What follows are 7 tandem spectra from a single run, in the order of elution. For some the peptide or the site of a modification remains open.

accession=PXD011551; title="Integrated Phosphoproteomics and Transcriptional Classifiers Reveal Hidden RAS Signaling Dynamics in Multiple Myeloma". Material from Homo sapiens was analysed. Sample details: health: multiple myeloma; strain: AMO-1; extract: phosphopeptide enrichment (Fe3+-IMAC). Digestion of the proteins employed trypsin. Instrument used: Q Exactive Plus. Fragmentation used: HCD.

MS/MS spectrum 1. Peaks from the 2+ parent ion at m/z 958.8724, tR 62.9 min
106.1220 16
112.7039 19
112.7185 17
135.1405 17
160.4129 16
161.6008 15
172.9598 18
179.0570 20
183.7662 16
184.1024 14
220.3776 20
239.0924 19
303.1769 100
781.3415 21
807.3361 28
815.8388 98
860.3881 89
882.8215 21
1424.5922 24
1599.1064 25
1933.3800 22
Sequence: S(+79.97)TSHTSDFNPNSGSDQR
Match confidence: possible, 45%
Close rivals: STS(+79.97)HTSDFNPNSGSDQR (unlikely, 30%); ST(+79.97)SHTSDFNPNSGSDQR (unlikely, 10%)
The doubt is over which residue is modified.
Identified fragments for the leading candidate:
303.1769  y(2)
781.3415  y(14)++
815.8388  y(15)-H2O++
860.3881  y(8)
1424.5922  y(13)

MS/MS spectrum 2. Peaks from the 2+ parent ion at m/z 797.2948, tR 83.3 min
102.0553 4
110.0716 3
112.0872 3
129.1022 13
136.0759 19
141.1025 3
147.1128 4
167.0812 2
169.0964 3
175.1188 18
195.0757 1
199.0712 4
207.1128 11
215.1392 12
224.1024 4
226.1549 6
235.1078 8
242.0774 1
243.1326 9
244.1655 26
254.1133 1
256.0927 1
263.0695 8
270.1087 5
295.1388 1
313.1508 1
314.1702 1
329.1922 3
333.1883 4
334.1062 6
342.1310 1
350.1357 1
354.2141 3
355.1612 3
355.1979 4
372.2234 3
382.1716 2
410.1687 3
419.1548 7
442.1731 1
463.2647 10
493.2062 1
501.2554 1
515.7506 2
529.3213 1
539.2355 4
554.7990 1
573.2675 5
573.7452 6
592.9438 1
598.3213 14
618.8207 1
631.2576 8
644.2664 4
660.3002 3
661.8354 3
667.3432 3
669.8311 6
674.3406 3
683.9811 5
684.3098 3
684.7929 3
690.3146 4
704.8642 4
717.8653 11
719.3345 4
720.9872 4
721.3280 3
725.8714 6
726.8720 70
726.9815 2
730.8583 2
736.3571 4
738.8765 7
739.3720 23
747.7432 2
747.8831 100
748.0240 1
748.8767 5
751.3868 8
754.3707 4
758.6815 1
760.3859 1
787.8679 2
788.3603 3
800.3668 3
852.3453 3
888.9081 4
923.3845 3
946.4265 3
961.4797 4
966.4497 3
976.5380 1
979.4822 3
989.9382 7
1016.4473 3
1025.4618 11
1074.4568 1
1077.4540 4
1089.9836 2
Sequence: YADS(+79.97)PGASS(+79.97)PEQPK
Match confidence: probable, 90%
Close rivals: YADS(+79.97)PGAS(+79.97)SPEQPK (unlikely, 10%)
The doubt is over which residue is modified.
Identified fragments for the leading candidate:
102.0553  imm. E
129.1022  y(1)-H2O
136.0759  imm. Y
147.1128  y(1)
207.1128  a(2)
226.1549  y(2)-H2O
235.1078  b(2)
244.1655  y(2)
313.1508  internal PGAS
350.1357  b(3)
354.2141  y(3)-H2O
355.1612  internal PEQ
355.1979  y(3)-NH3
372.2234  y(3)
419.1548  b(4)-H3PO4
539.2355  y(10)++
573.7452  y(11)-H3PO4++
598.3213  y(5)
631.2576  y(12)-H3PO4++
644.2664  b(7)-H3PO4
667.3432  y(6)-H3PO4
754.3707  y(7)-H3PO4
852.3453  y(7)
923.3845  y(8)
979.4822  y(10)-H3PO4
1077.4540  y(10)

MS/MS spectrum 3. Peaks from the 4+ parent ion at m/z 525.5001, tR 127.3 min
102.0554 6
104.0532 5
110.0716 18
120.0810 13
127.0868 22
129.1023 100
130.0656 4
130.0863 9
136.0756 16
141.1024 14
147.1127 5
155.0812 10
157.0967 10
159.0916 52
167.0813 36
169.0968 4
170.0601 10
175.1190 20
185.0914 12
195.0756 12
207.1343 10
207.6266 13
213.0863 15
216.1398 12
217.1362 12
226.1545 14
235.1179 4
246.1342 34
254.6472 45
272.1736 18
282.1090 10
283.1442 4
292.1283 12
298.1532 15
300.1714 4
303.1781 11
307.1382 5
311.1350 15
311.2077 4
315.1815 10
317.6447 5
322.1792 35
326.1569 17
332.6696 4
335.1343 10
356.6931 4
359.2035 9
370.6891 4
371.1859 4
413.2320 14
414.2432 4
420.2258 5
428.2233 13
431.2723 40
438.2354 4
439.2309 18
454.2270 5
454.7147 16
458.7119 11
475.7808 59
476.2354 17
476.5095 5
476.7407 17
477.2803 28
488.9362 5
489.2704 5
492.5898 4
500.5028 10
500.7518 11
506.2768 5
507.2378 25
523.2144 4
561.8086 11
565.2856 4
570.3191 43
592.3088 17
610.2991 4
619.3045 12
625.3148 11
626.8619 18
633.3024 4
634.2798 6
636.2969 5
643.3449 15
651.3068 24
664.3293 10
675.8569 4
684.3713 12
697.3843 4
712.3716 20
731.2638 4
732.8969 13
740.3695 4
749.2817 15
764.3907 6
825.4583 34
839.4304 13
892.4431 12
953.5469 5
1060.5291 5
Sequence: KPSGS(+79.97)PDLWKLS(+79.97)PDQRK
Match confidence: probable, 85%
Close rivals: KPS(+79.97)GSPDLWKLS(+79.97)PDQRK (unlikely, 10%)
The doubt is over which residue is modified.
Identified fragments for the leading candidate:
129.1023  y(1)-H2O
130.0863  y(1)-NH3
147.1127  y(1)
157.0967  b(3)++
159.0916  imm. W
207.6266  y(3)-NH3++
216.1398  y(3)++
226.1545  b(2)
322.1792  y(5)++
326.1569  b(7)-H3PO4++
356.6931  y(6)-H3PO4++
413.2320  y(7)-H3PO4++
414.2432  y(3)-NH3
431.2723  y(3)
439.2309  b(5)-H3PO4
477.2803  y(8)-H3PO4++
570.3191  y(9)-H3PO4++
610.2991  y(9)-H2O++
619.3045  y(9)++
626.8619  y(10)-H3PO4++
643.3449  y(5)
651.3068  b(7)-H3PO4
684.3713  y(11)-H3PO4++
712.3716  y(6)-H3PO4
732.8969  y(12)-H3PO4++
749.2817  b(7)
764.3907  b(8)-H3PO4
825.4583  y(7)-H3PO4
953.5469  y(8)-H3PO4

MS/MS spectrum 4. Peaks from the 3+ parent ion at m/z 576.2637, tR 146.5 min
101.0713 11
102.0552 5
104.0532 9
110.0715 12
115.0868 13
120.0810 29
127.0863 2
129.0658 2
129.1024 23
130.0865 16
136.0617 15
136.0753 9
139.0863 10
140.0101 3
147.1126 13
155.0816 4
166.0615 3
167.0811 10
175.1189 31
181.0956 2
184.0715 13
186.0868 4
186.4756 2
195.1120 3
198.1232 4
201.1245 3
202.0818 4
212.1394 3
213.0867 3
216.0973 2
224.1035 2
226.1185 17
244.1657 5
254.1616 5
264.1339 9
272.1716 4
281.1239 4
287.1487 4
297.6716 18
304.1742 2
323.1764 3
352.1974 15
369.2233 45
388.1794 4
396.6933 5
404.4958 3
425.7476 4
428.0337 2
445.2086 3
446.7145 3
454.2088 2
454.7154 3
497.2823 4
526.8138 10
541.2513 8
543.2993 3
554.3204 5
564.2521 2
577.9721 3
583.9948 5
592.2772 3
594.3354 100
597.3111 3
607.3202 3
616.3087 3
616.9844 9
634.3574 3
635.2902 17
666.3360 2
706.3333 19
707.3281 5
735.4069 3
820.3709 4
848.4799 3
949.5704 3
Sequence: GGS(+79.97)PPWAANSQPQPPR
Match confidence: probable, 85%
Close rivals: GGSPPWAANS(+79.97)QPQPPR (unlikely, 10%)
The doubt is over which residue is modified.
Identified fragments for the leading candidate:
101.0713  imm. Q
175.1189  y(1)
184.0715  b(3)-H3PO4
186.0868  internal AN
195.1120  internal PP
198.1232  internal QP-CO
202.0818  internal NS
216.0973  internal SQ
226.1185  internal QP
254.1616  y(2)-H2O
272.1716  y(2)
281.1239  b(4)-H3PO4
297.6716  y(5)++
352.1974  y(3)-NH3
369.2233  y(3)
497.2823  y(4)
564.2521  b(6)-H3PO4
594.3354  y(5)
635.2902  b(7)-H3PO4
706.3333  b(8)-H3PO4
820.3709  b(9)-H3PO4

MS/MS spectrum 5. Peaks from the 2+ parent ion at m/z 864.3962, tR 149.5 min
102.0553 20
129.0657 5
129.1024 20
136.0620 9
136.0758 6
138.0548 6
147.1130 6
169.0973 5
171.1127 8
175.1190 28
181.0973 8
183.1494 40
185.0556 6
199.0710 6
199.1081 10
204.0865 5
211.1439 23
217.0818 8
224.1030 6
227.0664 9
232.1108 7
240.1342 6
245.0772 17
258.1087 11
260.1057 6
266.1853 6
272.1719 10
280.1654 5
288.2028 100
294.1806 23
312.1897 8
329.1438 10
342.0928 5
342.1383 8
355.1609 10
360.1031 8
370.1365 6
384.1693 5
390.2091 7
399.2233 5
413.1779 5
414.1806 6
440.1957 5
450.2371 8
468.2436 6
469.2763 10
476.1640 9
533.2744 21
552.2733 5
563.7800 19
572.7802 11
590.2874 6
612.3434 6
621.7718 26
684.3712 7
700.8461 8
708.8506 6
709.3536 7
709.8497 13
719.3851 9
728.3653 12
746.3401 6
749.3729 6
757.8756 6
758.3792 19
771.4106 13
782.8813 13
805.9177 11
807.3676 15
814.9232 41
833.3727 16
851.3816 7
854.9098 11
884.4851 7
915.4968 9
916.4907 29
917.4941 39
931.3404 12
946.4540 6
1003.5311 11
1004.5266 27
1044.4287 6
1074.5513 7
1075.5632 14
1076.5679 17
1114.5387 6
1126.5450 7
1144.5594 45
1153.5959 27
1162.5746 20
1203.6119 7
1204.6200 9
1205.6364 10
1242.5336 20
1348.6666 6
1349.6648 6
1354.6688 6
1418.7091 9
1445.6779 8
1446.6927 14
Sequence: SSTPLPTISSS(+79.97)AENTR
Match confidence: possible, 55%
Close rivals: SSTPLPTISS(+79.97)SAENTR (unlikely, 35%); SSTPLPTIS(+79.97)SSAENTR (unlikely, 5%)
The doubt is over which residue is modified.
Identified fragments for the leading candidate:
102.0553  imm. E
175.1190  y(1)
258.1087  b(3)-H2O
355.1609  b(4)-H2O
390.2091  y(3)
468.2436  b(5)-H2O
572.7802  y(11)-H3PO4++
590.2874  y(5)
621.7718  y(11)++
728.3653  y(14)-H3PO4++
746.3401  y(7)-H3PO4
833.3727  y(8)-H3PO4
931.3404  y(8)
946.4540  y(9)-H3PO4
1044.4287  y(9)
1144.5594  y(11)-H3PO4
1242.5336  y(11)

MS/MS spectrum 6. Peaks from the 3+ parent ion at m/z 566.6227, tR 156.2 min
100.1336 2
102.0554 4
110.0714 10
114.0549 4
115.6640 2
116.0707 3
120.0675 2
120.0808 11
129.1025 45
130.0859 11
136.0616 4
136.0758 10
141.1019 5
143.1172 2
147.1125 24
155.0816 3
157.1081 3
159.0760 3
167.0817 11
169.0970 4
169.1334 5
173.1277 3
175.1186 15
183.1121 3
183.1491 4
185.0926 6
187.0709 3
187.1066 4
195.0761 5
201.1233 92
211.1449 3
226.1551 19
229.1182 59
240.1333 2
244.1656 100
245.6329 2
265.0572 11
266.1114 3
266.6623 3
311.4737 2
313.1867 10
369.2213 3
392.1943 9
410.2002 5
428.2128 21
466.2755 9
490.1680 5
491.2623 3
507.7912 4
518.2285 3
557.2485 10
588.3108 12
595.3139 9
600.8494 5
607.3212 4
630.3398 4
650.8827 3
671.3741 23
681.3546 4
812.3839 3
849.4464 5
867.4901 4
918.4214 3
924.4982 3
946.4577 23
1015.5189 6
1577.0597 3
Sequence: DLLPS(+79.97)PAGPVPSKDPK
Match confidence: probable, 90%
Identified fragments:
129.1025  y(1)-H2O
130.0859  y(1)-NH3
141.1019  internal PA-CO
147.1125  y(1)
155.0816  internal GP
167.0817  internal PS-H2O
169.0970  internal PA
183.1491  internal LP-CO
185.0926  internal PS
201.1233  a(2)
211.1449  internal LP
226.1551  y(2)-H2O
229.1182  b(2)
244.1656  y(2)
265.0572  internal PS(+79.97)
313.1867  internal PSK
428.2128  internal PSKD
490.1680  internal PS(+79.97)PAG
671.3741  y(6)
867.4901  y(8)

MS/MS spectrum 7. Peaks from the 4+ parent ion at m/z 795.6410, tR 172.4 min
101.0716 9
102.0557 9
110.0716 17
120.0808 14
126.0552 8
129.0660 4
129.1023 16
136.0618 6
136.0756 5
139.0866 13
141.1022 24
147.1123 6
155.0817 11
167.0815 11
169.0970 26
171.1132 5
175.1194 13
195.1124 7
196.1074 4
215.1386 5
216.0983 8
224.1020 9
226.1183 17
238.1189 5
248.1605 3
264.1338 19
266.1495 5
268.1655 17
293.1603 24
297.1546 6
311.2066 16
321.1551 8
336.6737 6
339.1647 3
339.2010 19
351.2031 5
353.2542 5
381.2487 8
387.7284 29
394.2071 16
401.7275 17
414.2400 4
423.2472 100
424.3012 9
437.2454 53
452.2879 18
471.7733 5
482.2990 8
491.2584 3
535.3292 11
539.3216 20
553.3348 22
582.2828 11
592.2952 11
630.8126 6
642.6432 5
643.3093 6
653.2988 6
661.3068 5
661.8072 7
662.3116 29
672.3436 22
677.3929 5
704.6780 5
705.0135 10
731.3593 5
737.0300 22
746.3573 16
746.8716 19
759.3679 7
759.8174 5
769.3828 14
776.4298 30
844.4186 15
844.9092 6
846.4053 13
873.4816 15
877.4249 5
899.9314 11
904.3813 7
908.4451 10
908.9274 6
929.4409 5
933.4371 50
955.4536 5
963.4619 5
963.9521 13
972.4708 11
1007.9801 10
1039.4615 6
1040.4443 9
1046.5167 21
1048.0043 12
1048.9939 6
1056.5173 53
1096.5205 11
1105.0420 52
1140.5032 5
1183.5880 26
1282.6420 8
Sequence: APGLITPGS(+79.97)PPPAQQNQYVHISSSPQNTGR
Match confidence: probable, 95%
Identified fragments:
101.0716  imm. Q
110.0716  imm. H
136.0756  imm. Y
141.1022  a(2)
155.0817  internal PG
169.0970  b(2)
171.1132  internal GL
175.1194  y(1)
195.1124  internal PP
215.1386  internal IT
216.0983  internal NT
226.1183  b(3)
266.1495  internal PPA
268.1655  internal PGL
297.1546  internal PAQ
311.2066  a(4)
336.6737  y(6)++
339.2010  b(4)
381.2487  internal PGLI
394.2071  internal PPAQ
452.2879  b(5)
482.2990  internal PGLIT
491.2584  internal PPPAQ
535.3292  b(6)-H2O
553.3348  b(6)
592.2952  y(11)++
672.3436  y(6)
704.6780  y(19)+++
705.0135  y(19)+++ 13C
737.0300  y(20)+++
759.3679  y(7)
769.3828  y(21)+++
776.4298  b(9)-H3PO4
844.4186  y(15)++
846.4053  y(8)
873.4816  b(10)-H3PO4
899.9314  y(16)-NH3++
908.4451  y(16)++
933.4371  y(9)
963.4619  y(17)-H2O++
963.9521  y(17)-NH3++
972.4708  y(17)++
1007.9801  y(18)++
1046.5167  y(10)
1048.0043  y(19)-NH3++
1056.5173  y(19)++
1096.5205  y(20)-NH3++
1105.0420  y(20)++
1183.5880  y(11)
1282.6420  y(12)